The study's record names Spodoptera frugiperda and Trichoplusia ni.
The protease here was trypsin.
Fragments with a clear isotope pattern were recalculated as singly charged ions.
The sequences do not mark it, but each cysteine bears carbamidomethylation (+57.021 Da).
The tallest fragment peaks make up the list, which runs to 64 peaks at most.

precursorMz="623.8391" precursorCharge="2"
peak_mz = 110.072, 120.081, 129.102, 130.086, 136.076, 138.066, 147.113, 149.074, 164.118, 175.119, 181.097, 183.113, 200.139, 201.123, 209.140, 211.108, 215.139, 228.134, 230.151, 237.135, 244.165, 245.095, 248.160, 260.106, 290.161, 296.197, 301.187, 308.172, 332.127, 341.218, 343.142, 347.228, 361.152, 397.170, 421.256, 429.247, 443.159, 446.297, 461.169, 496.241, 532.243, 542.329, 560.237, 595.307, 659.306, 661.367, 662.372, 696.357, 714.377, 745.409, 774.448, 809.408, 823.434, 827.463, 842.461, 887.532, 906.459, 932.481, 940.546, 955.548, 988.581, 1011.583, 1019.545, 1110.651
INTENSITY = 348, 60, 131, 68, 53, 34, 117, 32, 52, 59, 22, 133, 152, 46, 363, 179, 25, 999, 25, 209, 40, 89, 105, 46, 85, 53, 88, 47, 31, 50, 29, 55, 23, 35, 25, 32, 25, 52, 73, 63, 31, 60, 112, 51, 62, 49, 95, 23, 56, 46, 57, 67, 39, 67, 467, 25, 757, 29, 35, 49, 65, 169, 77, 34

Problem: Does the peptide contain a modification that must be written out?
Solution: Yes. The peptide carries the following: oxidation on M5.

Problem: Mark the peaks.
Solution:
147.113: y1
248.160: y2
347.228: y3
446.297: y4
662.372: y6
809.408: y7
906.459: y8
1019.545: y9
228.134: b2
341.218: b3
129.102: y1-H2O
130.086: y1-NH3
230.151: y2-H2O
745.409: y7-CH4SO
842.461: y8-CH4SO
955.548: y9-CH4SO
211.108: b2-NH3
200.139: a2
183.113: int VT-H2O
201.123: int VT
245.095: int PM[Oxidation]
332.127: int PM[Oxidation]S
461.169: int PM[Oxidation]SE
560.237: int PM[Oxidation]SEV
659.306: int PM[Oxidation]SEVV

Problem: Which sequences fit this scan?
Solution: LNLPM[Oxidation]SEVVTK
Estimated confidence: 0.99

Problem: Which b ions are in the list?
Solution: b2 and b3.

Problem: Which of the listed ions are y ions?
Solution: y1, y2, y3, y4, y6, y7, y8 and y9.

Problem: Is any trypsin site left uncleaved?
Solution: No site was missed.

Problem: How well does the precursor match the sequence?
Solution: Calculation gives m/z 623.8392, hence an error of -0.2 ppm.